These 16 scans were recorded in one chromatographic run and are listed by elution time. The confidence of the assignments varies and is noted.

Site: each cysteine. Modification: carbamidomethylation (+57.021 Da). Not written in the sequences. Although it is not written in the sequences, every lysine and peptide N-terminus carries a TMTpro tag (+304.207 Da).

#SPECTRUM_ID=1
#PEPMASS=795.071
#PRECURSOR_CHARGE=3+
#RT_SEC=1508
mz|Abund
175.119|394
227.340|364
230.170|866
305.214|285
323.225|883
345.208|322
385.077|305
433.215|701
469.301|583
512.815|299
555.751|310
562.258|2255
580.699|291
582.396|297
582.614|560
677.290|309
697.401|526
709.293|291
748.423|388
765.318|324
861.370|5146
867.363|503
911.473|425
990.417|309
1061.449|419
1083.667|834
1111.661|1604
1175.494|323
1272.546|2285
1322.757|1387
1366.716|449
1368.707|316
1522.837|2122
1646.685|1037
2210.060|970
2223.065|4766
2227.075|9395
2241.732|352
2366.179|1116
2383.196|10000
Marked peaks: 175.119 = y1; 305.214 = cleaved tag; 433.215 = y4; 469.301 = b3++; 512.815 = b4++; 562.258 = y5; 677.290 = y6; 697.401 = b8++; 861.370 = y8; 911.473 = b12++; 990.417 = y9; 1061.449 = y10; 1083.667 = a5; 1111.661 = b5; 1175.494 = y11; 1272.546 = y12; 1322.757 = b7; 1522.837 = b9; 1646.685 = y16; 2383.196 = precursor
Candidate: KAESSPNAEPSDEGNSR
How sure: very high, 99%
Lower-ranked matches: nothing close
Chemical formula: C85[13C]14H161N25[15N]4O38 | Intensity explained: 58% | Organism: Rattus norvegicus

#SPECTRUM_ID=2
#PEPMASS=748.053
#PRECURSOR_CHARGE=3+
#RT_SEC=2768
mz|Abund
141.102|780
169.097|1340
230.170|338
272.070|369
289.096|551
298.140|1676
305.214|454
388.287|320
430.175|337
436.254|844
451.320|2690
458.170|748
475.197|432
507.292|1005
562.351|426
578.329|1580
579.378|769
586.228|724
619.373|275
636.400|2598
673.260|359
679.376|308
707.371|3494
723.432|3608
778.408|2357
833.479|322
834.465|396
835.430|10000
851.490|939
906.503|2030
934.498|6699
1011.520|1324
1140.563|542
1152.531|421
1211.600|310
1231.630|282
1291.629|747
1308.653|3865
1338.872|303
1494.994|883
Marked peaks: 141.102 = PA-CO internal; 169.097 = PA internal; 289.096 = CQ internal; 298.140 = PAE internal; 305.214 = cleaved tag; 436.254 = b1; 451.320 = y1; 458.170 = PAEC internal; 507.292 = b2; 562.351 = y2-NH3; 578.329 = b3; 579.378 = y2; 586.228 = PAECQ internal; 619.373 = y3-NH3; 636.400 = y3; 673.260 = PAECQS internal; 679.376 = a4; 707.371 = b4; 723.432 = y4; 778.408 = b5; 833.479 = y5-H2O; 834.465 = y5-NH3; 835.430 = b6; 851.490 = y5; 906.503 = a7; 934.498 = b7; 1011.520 = y6; 1140.563 = y7; 1211.600 = y8; 1231.630 = b10; 1291.629 = y9-NH3; 1308.653 = y9
Candidate: MAAEAGVPAECQSGQK
How sure: very high, 99%
Lower-ranked matches: nothing close
Chemical formula: C81[13C]14H158N22[15N]4O31S2 | Intensity explained: 94%

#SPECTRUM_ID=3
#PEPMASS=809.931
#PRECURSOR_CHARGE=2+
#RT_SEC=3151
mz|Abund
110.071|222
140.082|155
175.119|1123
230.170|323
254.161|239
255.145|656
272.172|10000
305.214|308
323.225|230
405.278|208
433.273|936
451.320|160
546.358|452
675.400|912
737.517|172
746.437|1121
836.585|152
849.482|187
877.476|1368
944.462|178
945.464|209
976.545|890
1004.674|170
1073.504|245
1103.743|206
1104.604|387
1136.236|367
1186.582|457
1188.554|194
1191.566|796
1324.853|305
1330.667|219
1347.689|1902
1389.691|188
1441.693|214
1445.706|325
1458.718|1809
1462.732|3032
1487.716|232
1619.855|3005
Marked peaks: 175.119 = y1; 254.161 = y2-H2O; 255.145 = y2-NH3; 272.172 = y2; 305.214 = cleaved tag; 405.278 = a1; 433.273 = b1; 546.358 = b2; 675.400 = b3; 746.437 = b4; 849.482 = a5; 877.476 = b5; 944.462 = y8; 945.464 = y8 iso1; 976.545 = b6; 1073.504 = y9; 1104.604 = b7; 1186.582 = y10; 1330.667 = b9-NH3; 1347.689 = b9
Candidate: QLEAMVQQDPR
How sure: very high, 99%
Lower-ranked matches: nothing close
Chemical formula: C62[13C]7H116N18[15N]2O22S | Intensity explained: 64% | Organism: Rattus norvegicus

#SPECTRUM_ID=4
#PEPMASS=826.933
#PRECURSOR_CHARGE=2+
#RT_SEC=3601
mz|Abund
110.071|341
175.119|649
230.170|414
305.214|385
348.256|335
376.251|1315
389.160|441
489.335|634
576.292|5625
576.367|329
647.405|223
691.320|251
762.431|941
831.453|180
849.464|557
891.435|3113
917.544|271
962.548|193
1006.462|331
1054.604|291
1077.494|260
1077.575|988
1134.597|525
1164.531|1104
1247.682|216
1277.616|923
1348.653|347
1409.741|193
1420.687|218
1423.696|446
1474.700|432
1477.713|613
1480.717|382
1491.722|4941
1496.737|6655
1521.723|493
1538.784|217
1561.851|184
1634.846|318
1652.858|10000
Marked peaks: 175.119 = y1; 305.214 = cleaved tag; 348.256 = a1; 376.251 = b1; 389.160 = y3-NH3; 489.335 = b2; 576.292 = y5; 576.367 = b3; 647.405 = b4; 691.320 = y6; 762.431 = b5; 831.453 = b6-H2O; 849.464 = b6; 891.435 = y8; 962.548 = b7; 1006.462 = y9; 1077.494 = y10; 1077.575 = b8; 1134.597 = b9; 1164.531 = y11; 1247.682 = b10; 1277.616 = y12; 1652.858 = precursor
Candidate: AISADSIDGICAR
How sure: very high, 99%
Lower-ranked matches: nothing close
Chemical formula: C62[13C]7H118N18[15N]2O24S | Intensity explained: 64% | Organism: Rattus norvegicus

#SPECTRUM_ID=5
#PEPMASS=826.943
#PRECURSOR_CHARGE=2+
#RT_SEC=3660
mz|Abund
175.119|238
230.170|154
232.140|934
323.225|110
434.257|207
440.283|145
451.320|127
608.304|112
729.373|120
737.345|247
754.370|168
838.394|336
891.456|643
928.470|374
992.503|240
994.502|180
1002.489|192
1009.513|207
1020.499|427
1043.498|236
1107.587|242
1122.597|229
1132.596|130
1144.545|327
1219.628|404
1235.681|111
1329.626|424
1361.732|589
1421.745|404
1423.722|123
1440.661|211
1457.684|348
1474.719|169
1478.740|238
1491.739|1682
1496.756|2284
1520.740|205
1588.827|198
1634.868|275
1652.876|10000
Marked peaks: 175.119 = y1; 232.140 = y2; 434.257 = b1; 1009.513 = b8; 1122.597 = b9; 1132.596 = y12; 1219.628 = y13; 1235.681 = b10; 1421.745 = b12; 1652.876 = precursor
Candidate: ESGSSLSGILADGR
How sure: high, 90%
Lower-ranked matches: nothing close
Chemical formula: C62[13C]7H118N18[15N]2O26 | Intensity explained: 54%

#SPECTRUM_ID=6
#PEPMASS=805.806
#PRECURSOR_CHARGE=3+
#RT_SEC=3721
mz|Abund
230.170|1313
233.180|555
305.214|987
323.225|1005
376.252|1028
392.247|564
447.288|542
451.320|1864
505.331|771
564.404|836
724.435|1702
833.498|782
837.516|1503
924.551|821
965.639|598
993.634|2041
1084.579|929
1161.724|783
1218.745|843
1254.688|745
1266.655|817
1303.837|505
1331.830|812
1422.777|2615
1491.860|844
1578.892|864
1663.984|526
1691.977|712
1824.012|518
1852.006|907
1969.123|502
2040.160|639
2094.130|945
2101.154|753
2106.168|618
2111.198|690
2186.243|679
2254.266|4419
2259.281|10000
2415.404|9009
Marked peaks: 305.214 = cleaved tag; 376.252 = b1; 447.288 = b2; 451.320 = y1; 564.404 = y2; 724.435 = y3; 837.516 = y4; 924.551 = y5; 965.639 = a5; 993.634 = b5; 1084.579 = y6; 1161.724 = b7; 1218.745 = b8; 1254.688 = y8; 1303.837 = a9; 1331.830 = b9; 1422.777 = y10; 1491.860 = b10; 1578.892 = b11; 1663.984 = a12; 1691.977 = b12; 1824.012 = a13; 1852.006 = b13; 1969.123 = y13; 2040.160 = y14; 2415.404 = precursor
Candidate: AAGGKPAGLCSLCLK
How sure: very high, 99%
Lower-ranked matches: nothing close
Chemical formula: C87[13C]21H186N22[15N]6O28S2 | Intensity explained: 58% | Organism: Rattus norvegicus

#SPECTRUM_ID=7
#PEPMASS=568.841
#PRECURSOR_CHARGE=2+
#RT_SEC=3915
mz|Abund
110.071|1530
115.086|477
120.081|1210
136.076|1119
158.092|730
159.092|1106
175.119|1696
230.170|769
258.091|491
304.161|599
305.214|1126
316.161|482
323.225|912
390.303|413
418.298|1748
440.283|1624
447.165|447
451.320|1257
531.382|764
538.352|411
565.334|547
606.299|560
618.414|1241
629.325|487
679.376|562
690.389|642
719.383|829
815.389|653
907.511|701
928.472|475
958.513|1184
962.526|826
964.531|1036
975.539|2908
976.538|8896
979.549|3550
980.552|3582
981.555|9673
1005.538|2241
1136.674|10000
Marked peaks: 158.092 = y1-NH3; 159.092 = imm W; 175.119 = y1; 305.214 = cleaved tag; 316.161 = y3-NH3; 390.303 = a1; 418.298 = b1; 531.382 = b2; 606.299 = y5; 618.414 = b3; 719.383 = y6; 1136.674 = precursor
Candidate: LISWTGR
How sure: high, 90%
Lower-ranked matches: nothing close
Chemical formula: C46[13C]7H86N12[15N]2O13 | Intensity explained: 30%
Further peaks fit a co-eluting peptide: IM(ox)NVIGEPIDER, 3+, precursor 569.31. Ions: 304.161 = y2; 565.334 = b2; 629.325 = y5; 679.376 = b3; 815.389 = y7; 928.472 = y8

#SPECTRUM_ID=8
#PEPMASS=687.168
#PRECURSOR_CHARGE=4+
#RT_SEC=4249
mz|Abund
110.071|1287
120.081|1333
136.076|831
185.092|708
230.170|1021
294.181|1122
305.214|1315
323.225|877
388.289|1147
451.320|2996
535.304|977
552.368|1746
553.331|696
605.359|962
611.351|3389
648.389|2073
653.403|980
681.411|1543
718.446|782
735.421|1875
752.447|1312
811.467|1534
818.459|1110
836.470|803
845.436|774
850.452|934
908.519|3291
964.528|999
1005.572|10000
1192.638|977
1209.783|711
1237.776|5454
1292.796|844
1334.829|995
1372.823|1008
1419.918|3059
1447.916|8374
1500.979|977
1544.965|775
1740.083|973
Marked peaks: 185.092 = PS internal; 294.181 = PPV internal; 305.214 = cleaved tag; 451.320 = y1; 605.359 = b4; 611.351 = y2; 718.446 = b5; 811.467 = y4; 908.519 = y5; 1005.572 = y6; 1209.783 = a7; 1237.776 = b7; 1334.829 = b8; 1419.918 = a9; 1447.916 = b9; 1544.965 = b10
Candidate: AATGISKPLPPVPPSICK
How sure: very high, 99%
Lower-ranked matches: nothing close
Chemical formula: C107[13C]21H216N24[15N]6O32S | Intensity explained: 63% | Organism: Rattus norvegicus

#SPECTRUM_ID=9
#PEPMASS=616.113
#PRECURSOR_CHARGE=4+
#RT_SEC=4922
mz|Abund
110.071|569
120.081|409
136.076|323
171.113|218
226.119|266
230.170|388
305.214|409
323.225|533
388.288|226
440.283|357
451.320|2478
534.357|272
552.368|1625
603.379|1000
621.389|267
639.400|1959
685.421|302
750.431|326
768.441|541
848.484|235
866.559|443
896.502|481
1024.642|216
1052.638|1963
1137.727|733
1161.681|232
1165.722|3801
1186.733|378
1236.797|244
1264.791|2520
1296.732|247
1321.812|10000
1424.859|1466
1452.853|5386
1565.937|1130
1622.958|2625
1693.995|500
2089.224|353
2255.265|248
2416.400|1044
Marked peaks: 171.113 = LG internal; 305.214 = cleaved tag; 451.320 = y1; 534.357 = y2-H2O; 552.368 = y2; 621.389 = y3-H2O; 639.400 = y3; 750.431 = y4-H2O; 768.441 = y4; 866.559 = b2; 896.502 = y6; 1024.642 = a3; 1052.638 = b3; 1137.727 = a4; 1165.722 = b4; 1236.797 = a5; 1264.791 = b5; 1321.812 = b6; 1424.859 = a7; 1452.853 = b7; 1565.937 = b8; 1622.958 = b9; 1693.995 = b10
Candidate: KEWLVGMLGAESTK
How sure: very high, 99%
Lower-ranked matches: nothing close
Chemical formula: C93[13C]21H188N20[15N]6O30S | Intensity explained: 85% | Organism: Rattus norvegicus

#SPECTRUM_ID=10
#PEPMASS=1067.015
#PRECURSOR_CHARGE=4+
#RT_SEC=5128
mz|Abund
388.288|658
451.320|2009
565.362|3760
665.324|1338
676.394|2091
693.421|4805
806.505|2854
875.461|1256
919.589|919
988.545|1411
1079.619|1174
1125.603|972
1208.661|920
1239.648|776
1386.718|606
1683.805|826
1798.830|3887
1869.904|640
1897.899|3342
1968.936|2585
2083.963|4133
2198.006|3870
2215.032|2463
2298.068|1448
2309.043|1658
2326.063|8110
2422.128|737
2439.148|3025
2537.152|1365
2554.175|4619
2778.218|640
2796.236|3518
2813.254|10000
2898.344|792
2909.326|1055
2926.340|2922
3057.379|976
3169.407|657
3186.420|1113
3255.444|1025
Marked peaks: 451.320 = y1; 565.362 = y2; 665.324 = b3; 676.394 = y3-NH3; 693.421 = y3; 806.505 = y4; 875.461 = b5; 919.589 = y5; 988.545 = b6; 1079.619 = y6; 1125.603 = b7; 1208.661 = y7; 1239.648 = b8; 1386.718 = b9; 1683.805 = b11; 1798.830 = b12; 1869.904 = a13; 1897.899 = b13; 1968.936 = b14; 2083.963 = b15; 2198.006 = b16; 2298.068 = a17; 2309.043 = b17-NH3; 2326.063 = b17; 2422.128 = b18-NH3; 2439.148 = b18; 2537.152 = b19-NH3; 2554.175 = b19; 2796.236 = b22-NH3; 2813.254 = b22; 2898.344 = a23; 2909.326 = b23-NH3; 2926.340 = b23; 3057.379 = b24; 3169.407 = b25-NH3; 3186.420 = b25
Candidate: ACEPIIHNFCHDVADNQIDSGDLMECLIQNK
How sure: very high, 99%
Lower-ranked matches: nothing close
Chemical formula: C168[13C]14H288N46[15N]4O59S4 | Intensity explained: 95% | Organism: Rattus norvegicus

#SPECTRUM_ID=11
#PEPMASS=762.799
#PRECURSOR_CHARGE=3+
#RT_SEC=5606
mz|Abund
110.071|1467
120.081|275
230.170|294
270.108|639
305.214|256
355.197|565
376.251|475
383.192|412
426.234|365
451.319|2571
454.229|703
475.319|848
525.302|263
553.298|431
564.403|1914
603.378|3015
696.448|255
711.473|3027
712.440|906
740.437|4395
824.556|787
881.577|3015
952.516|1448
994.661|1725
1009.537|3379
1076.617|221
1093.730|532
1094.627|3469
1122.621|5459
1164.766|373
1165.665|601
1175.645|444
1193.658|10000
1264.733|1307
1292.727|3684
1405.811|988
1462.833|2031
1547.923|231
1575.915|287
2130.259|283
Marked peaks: 110.071 = imm H; 120.081 = imm F; 270.108 = PDG internal; 305.214 = cleaved tag; 376.251 = b1; 383.192 = PDGL internal; 451.319 = y1; 454.229 = PDGLA internal; 475.319 = b2; 553.298 = b8-NH3++; 564.403 = y2; 603.378 = b3; 711.473 = y3; 712.440 = a4; 740.437 = b4; 824.556 = y4; 881.577 = y5; 952.516 = b6; 994.661 = y6; 1009.537 = b7; 1093.730 = y7; 1094.627 = a8; 1122.621 = b8; 1164.766 = y8; 1165.665 = a9; 1175.645 = b9-H2O; 1193.658 = b9; 1264.733 = a10; 1292.727 = b10; 1405.811 = b11; 1462.833 = b12; 1547.923 = a13; 1575.915 = b13
Candidate: AVQHPDGLAVLGIFLK
How sure: very high, 99%
Lower-ranked matches: nothing close
Chemical formula: C95[13C]14H178N22[15N]4O26 | Intensity explained: 96% | Organism: Rattus norvegicus

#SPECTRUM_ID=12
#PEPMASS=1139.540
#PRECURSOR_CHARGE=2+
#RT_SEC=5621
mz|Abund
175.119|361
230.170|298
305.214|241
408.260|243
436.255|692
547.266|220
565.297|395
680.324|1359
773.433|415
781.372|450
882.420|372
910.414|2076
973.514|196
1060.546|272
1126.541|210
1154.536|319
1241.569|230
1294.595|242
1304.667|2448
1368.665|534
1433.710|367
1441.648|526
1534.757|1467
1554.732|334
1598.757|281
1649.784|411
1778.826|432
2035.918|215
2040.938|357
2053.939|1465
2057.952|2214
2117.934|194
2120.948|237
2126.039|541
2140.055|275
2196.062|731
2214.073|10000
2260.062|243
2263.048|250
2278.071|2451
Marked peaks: 175.119 = y1; 305.214 = cleaved tag; 408.260 = a1; 436.255 = b1; 547.266 = y5-CH4SO; 565.297 = b2; 680.324 = b3; 773.433 = y7-CH4SO; 781.372 = b4; 882.420 = a5; 910.414 = b5; 973.514 = y9-CH4SO; 1060.546 = y10-CH4SO; 1126.541 = a7; 1154.536 = b7; 1241.569 = b8; 1294.595 = b9-H2O; 1304.667 = y12-CH4SO; 1368.665 = y12; 1433.710 = y13-CH4SO; 1441.648 = b10; 1534.757 = y14-CH4SO; 1554.732 = b11; 1598.757 = y14; 1649.784 = y15-CH4SO; 1778.826 = y16-CH4SO; 2278.071 = precursor
Candidate: MEDTEPFSAELLSAM(ox)MR
How sure: low, 50%
Lower-ranked matches: MEDTEPFSAELLSAMM(ox)R (low, 50%)
Localization is not certain.
Organism: Rattus norvegicus

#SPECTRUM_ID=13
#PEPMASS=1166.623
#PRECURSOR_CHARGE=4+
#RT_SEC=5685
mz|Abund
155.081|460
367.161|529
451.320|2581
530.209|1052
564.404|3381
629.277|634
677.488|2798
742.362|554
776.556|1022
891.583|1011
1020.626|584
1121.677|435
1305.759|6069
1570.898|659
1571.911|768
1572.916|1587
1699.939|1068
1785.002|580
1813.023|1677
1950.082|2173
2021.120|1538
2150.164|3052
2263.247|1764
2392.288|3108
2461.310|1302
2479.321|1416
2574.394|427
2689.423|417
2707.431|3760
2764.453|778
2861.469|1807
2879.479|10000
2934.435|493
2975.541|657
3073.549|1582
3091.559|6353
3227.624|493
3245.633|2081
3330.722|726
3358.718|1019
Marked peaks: 155.081 = PG internal; 367.161 = PDPG internal; 451.320 = y1; 530.209 = PSTED internal; 564.404 = y2; 629.277 = PSTEDV internal; 677.488 = y3; 776.556 = y4; 891.583 = y5; 1020.626 = y6; 1121.677 = y7; 1305.759 = y9; 1570.898 = b8; 1571.911 = b8 iso1; 1572.916 = y12; 1699.939 = b9; 1785.002 = y14; 1813.023 = b10; 1950.082 = b11; 2021.120 = b12; 2150.164 = b13; 2263.247 = b14; 2392.288 = b15; 2461.310 = b16-H2O; 2479.321 = b16; 2574.394 = b17-H2O; 2689.423 = b18-H2O; 2707.431 = b18; 2764.453 = b19; 2861.469 = b20-H2O; 2879.479 = b20; 3073.549 = b22-H2O; 3091.559 = b22; 3227.624 = b24-H2O; 3245.633 = b24; 3330.722 = a25; 3358.718 = b25
Candidate: FLELSKEDELHAELESLDGDPDPGLPSTEDVILK
How sure: very high, 99%
Lower-ranked matches: nothing close
Chemical formula: C189[13C]21H335N41[15N]6O70 | Intensity explained: 98% | Organism: Rattus norvegicus

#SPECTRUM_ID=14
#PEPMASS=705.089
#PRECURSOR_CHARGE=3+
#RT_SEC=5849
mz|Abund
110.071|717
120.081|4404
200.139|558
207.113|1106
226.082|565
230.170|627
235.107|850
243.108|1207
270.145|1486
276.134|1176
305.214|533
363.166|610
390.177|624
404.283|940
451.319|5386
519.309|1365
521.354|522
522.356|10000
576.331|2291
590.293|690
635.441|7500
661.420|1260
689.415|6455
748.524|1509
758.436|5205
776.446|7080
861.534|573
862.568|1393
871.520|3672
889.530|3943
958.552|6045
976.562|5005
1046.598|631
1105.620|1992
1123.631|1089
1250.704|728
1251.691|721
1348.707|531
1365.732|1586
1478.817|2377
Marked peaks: 120.081 = imm F; 207.113 = SF-CO internal; 235.107 = SF internal; 243.108 = QN internal; 276.134 = FQ internal; 305.214 = cleaved tag; 363.166 = SFQ internal; 390.177 = FQN internal; 404.283 = b1; 451.319 = y1; 519.309 = b2; 522.356 = y2; 576.331 = b3; 635.441 = y3; 661.420 = a4; 689.415 = b4; 748.524 = y4; 758.436 = b5-H2O; 776.446 = b5; 861.534 = a6; 862.568 = y5; 871.520 = b6-H2O; 889.530 = b6; 958.552 = b7-H2O; 976.562 = b7; 1105.620 = b8-H2O; 1123.631 = b8; 1251.691 = b9; 1348.707 = b10-NH3; 1365.732 = b10; 1478.817 = b11
Candidate: VDGISISFQNLLAK
How sure: very high, 99%
Lower-ranked matches: nothing close
Chemical formula: C84[13C]14H163N19[15N]4O27 | Intensity explained: 93% | Organism: Rattus norvegicus

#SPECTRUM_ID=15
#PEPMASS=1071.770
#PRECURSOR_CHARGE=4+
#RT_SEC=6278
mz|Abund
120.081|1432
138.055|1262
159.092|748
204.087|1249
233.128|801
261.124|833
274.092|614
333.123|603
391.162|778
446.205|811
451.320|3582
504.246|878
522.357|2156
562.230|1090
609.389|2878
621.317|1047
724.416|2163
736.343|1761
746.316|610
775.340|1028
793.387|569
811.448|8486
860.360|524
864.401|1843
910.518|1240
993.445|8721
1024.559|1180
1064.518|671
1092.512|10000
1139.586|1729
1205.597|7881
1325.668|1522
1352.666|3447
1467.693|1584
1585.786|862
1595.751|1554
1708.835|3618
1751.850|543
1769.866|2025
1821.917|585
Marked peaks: 120.081 = imm F; 159.092 = imm W; 261.124 = LM(ox) internal; 333.123 = M(ox)GQ internal; 391.162 = FDQ internal; 446.205 = LM(ox)GQ internal; 451.320 = y1; 504.246 = LFDQ internal; 522.357 = y2; 562.230 = PYWD internal; 609.389 = y3; 621.317 = b4; 724.416 = y4; 736.343 = b5; 746.316 = PSPYWD internal; 775.340 = PYWDNV internal; 793.387 = y11++; 811.448 = y5; 864.401 = b6; 910.518 = y6; 993.445 = b7; 1024.559 = y7; 1064.518 = a8; 1092.512 = b8; 1139.586 = y8; 1205.597 = b9; 1325.668 = y9; 1352.666 = b10; 1467.693 = b11; 1585.786 = y11; 1595.751 = b12; 1708.835 = b13; 1751.850 = y13-H2O; 1769.866 = y13; 1821.917 = b14
Candidate: GSGDDQEVLFDQILM(ox)GQVDFPSPYWDNVSDSAK
How sure: very high, 99%
Lower-ranked matches: nothing close
Chemical formula: C177[13C]14H285N41[15N]4O64S | Intensity explained: 95%

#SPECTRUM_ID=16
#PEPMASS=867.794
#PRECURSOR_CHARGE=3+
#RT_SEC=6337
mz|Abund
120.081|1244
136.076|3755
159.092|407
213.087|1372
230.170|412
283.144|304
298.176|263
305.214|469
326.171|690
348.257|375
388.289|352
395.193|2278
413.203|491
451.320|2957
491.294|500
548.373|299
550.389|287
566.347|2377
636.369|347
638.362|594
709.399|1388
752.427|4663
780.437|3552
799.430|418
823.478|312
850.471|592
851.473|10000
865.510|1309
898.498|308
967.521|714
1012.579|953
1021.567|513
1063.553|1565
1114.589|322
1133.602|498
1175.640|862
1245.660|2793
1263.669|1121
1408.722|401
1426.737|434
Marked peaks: 120.081 = imm F; 136.076 = imm Y; 159.092 = imm W; 213.087 = PD internal; 305.214 = cleaved tag; 326.171 = PDL internal; 413.203 = PDLS internal; 451.320 = y1; 491.294 = b1; 566.347 = y2; 638.362 = b2; 709.399 = b3; 752.427 = y3; 780.437 = b4; 823.478 = a5; 851.473 = b5; 865.510 = y4; 1012.579 = y5; 1063.553 = b7; 1175.640 = y6; 1245.660 = b9-H2O; 1263.669 = b9; 1408.722 = b10-H2O; 1426.737 = b10
Candidate: WFAAAPDLSYYFIWDK
How sure: very high, 99%
Lower-ranked matches: nothing close
Chemical formula: C117[13C]14H179N21[15N]4O30 | Intensity explained: 84%

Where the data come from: Sample: Rattus norvegicus. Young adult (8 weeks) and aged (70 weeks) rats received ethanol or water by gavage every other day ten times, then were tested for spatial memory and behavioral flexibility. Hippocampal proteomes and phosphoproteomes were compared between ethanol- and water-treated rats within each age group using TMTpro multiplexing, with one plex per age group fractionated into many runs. Sample conditions: material: hippocampus; time: young adult (8 weeks old at start); tmt mix: ethanol gavage and water gavage rats; fraction: 20. Proteins were digested with trypsin. Measurements were performed with Q Exactive HF as the instrument.